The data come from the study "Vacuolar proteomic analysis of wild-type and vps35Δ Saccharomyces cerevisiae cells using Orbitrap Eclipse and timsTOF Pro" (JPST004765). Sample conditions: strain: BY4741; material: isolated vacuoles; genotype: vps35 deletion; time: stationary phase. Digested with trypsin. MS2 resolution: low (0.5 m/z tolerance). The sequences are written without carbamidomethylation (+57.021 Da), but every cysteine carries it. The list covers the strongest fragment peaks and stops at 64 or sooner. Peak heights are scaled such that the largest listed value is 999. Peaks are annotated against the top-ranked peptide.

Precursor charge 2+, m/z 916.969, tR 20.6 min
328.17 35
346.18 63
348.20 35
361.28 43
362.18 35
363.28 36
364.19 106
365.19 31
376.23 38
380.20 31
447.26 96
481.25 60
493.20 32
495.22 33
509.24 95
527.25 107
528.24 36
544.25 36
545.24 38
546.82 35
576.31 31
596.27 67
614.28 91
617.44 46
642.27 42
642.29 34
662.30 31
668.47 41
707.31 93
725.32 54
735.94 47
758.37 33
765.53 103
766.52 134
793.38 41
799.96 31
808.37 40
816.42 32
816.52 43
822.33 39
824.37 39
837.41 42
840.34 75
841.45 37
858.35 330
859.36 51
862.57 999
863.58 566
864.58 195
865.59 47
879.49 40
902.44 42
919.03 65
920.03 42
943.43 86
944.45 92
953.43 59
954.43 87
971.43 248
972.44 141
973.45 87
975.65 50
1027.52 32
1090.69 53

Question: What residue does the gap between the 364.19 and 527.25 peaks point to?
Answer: The gap comes to 163.06. The residue that fits is tyrosine (Y), residue mass 163.06.

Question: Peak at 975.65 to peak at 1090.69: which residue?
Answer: Gap of 115.04 observed, consistent with residue mass 115.03 for aspartate (D).

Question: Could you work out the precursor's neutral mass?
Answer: In daltons, 1831.923, from (m/z − 1.00728) × 2.

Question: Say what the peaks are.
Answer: 361.28 -> y3, 668.47 -> y6, 765.53 -> y7, 862.57 -> y8, 975.65 -> y9, 1090.69 -> y10, 364.19 -> b3, 527.25 -> b4, 614.28 -> b5, 858.35 -> b7, 971.43 -> b8, 346.18 -> b3-H2O, 509.24 -> b4-H2O, 596.27 -> b5-H2O, 725.32 -> b6-H2O, 840.34 -> b7-H2O, 953.43 -> b8-H2O, 954.43 -> b8-NH3, 943.43 -> a8, 365.19 -> b3 13C, 528.24 -> b4 13C, 841.45 -> b7-H2O 13C, 859.36 -> b7 13C, 863.58 -> y8 13C, 972.44 -> b8 13C

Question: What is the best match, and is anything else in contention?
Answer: ESFYSEDIPPPPILTK (prob. 99%)

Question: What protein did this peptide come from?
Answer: Protein MON2 (MON2, P48563), residues 651 to 666.

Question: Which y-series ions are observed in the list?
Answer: y3, y6, y7, y8, y9 and y10.

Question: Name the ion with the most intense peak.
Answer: For m/z 862.57, the assignment is y8: the last 8 residues (PPPPILTK), charge 1+.